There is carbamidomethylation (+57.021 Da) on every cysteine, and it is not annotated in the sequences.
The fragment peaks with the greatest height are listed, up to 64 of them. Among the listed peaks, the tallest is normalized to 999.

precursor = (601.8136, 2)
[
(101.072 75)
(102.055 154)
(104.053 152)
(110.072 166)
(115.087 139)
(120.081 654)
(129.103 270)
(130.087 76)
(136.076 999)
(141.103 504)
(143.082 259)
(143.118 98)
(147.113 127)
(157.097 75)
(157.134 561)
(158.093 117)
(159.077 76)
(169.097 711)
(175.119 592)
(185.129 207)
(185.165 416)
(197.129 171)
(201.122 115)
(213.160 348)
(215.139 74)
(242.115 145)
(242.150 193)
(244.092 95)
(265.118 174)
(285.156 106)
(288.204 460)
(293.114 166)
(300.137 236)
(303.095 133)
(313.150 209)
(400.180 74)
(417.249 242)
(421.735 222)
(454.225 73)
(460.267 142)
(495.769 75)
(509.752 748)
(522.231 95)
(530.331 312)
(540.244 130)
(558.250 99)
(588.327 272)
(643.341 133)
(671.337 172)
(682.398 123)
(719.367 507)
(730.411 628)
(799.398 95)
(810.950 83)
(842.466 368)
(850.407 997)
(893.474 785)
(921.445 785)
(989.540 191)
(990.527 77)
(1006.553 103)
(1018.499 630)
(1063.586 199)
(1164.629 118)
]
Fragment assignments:
Q immonium	101.072
M immonium	104.053
a2	157.134
y1-NH3	158.093
y1	175.119
b2	185.129
int(PAM)	300.137
y3	460.267
y8^2	509.752
y4	588.327
y5	719.367
y6	850.407
y7	921.445
y8	1018.499
Rank 1: ALPAMMQWVR (0.99)
Molecular formula: C54H87N15O12S2
Precursor error: +2.2 ppm
Intensity explained: 34%
Backbone bonds with an ion: 7 of 9
Protein match: PI-PLC X domain-containing protein 3 (PLCXD3, Q63HM9)
Measured neutral mass: 1201.613 Da
Probably mixed in: AAVPSGASTGIYEALELR (3+), giving b2 143.082, b3 242.150, y2 288.204, y3 417.249, y4 530.331, y6 730.411, b10 799.398, y7 893.474, y8 1006.553, y9 1063.586, y10 1164.629

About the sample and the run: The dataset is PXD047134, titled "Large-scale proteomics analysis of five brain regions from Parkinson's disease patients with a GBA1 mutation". organism=Homo sapiens. Recorded for this sample: material: brain tissue; clinical group: idiopathic Parkinson's disease. The protease here was trypsin. Spectra from Q Exactive HF, fragmentation method HCD.